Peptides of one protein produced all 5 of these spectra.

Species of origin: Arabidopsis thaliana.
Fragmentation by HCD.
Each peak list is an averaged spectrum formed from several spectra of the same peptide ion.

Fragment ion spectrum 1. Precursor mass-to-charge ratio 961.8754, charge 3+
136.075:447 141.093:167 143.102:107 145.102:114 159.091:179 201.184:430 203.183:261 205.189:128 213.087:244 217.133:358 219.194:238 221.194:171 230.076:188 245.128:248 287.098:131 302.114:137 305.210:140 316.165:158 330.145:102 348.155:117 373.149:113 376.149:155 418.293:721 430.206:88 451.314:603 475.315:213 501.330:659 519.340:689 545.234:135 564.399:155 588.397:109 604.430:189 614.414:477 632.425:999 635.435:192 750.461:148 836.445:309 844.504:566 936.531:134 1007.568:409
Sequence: (+304.21)-LTIPDYPFANDGLILWDAIK(+304.21) (99%)
Fragment assignments: b3 at 632.43, b1 at 418.29, b2 at 519.34, b2-18 at 501.33, y1 at 451.31, b5 at 844.50, b3-18 at 614.41, Y immonium at 136.08, b6 at 1007.57, int. PF-28 at 217.13, int. PF at 245.13, int. PD at 213.09, y3 at 635.44, a3 at 604.43, int. ND at 230.08, W immonium at 159.09, int. PFA at 316.17, y2 at 564.40, int. PDY at 376.15, y4 at 750.46, cleaved tag at 305.21, int. WD at 302.11, int. PFAND at 545.23, y5 at 936.53, int. NDG at 287.10, int. WDA at 373.15, int. PFAN at 430.21

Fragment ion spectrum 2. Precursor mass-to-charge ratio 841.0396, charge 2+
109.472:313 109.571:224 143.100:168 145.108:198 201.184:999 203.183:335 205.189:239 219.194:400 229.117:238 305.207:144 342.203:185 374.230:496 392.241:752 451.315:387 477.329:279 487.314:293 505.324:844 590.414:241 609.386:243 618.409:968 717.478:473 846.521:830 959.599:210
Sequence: (+304.21)-SLLVELISAK(+304.21) (99%)
Fragment assignments: b3 at 618.41, b2 at 505.32, b5 at 846.52, b1 at 392.24, b4 at 717.48, y1 at 451.32, b2-18 at 487.31, a2 at 477.33, y3 at 609.39, a3 at 590.41, int. VE at 229.12, b6 at 959.60, int. LVE at 342.20, cleaved tag at 305.21

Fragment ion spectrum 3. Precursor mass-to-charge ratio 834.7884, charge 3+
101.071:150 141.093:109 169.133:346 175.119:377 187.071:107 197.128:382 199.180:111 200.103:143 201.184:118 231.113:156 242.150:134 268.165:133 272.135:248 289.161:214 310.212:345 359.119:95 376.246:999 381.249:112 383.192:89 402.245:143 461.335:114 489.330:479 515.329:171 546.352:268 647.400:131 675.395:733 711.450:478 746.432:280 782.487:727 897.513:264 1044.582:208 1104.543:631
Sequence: (+304.21)-ALGEAQDDILQFDAPVLINR (99%)
Fragment assignments: b1 at 376.25, b4 at 675.40, y7 at 782.49, b8 at 1104.54, b2 at 489.33, y6 at 711.45, int. PV at 197.13, y1 at 175.12, int. PV-28 at 169.13, int. PVL at 310.21, b5 at 746.43, b3 at 546.35, y8 at 897.51, y2-17 at 272.14, y2 at 289.16, y9 at 1044.58, y4 at 515.33, Q immonium at 101.07, int. AQ at 200.10, y3 at 402.25, int. LQ at 242.15, int. APV at 268.17, a4 at 647.40, a2 at 461.34, int. APVL at 381.25, int. GE at 187.07, int. QDD at 359.12, int. DAPV at 383.19

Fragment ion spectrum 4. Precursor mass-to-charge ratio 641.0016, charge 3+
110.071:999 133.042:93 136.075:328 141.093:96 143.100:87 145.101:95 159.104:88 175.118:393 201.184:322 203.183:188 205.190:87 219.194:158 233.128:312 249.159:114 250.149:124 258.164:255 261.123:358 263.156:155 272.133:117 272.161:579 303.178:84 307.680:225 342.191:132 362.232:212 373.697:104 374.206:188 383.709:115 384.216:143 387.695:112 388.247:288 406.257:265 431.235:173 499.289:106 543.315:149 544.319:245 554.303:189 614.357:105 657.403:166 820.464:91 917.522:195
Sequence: (+304.21)-THAC(+57.02)TEPYIIAANR (99%)
Fragment assignments: H immonium at 110.07, b2(2+) at 272.16, y1 at 175.12, int. PY at 261.12, Y immonium at 136.08, int. PY-28 at 233.13, b1 at 406.26, y5 at 544.32, b3(2+) at 307.68, y8 at 917.52, int. PYI at 374.21, y4 at 431.24, y6 at 657.40, b2-18(2+) at 263.16, b2 at 543.32, y3-18 at 342.19, y2-17 at 272.13, b4(2+) at 387.70, b3 at 614.36, C(cam) immonium at 133.04, y7 at 820.46

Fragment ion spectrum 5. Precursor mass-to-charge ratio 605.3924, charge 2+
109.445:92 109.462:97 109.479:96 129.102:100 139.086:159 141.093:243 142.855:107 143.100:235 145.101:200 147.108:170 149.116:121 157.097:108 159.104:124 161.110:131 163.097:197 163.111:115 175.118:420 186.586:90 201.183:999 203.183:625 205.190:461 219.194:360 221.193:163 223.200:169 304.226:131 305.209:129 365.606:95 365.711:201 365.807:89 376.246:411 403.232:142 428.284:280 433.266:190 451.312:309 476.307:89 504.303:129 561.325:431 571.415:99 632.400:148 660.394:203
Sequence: (+304.21)-AGAGVVK(+304.21) (99%)
Fragment assignments: b4 at 561.33, b1 at 376.25, y1 at 451.31, b5 at 660.39, b2 at 433.27, a5 at 632.40, b3 at 504.30, cleaved tag at 305.21, a3 at 476.31

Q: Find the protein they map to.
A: Lipoxygenase 2, chloroplastic (LOX2, P38418).

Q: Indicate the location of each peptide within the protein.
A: SLLVELISAK (105-114), ALGEAQDDILQFDAPVLINR (370-389), THACTEPYIIAANR (558-571), LTIPDYPFANDGLILWDAIK (659-678), AGAGVVK (867-873).

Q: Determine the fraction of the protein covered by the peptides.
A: Coverage 8% (71/896 residues).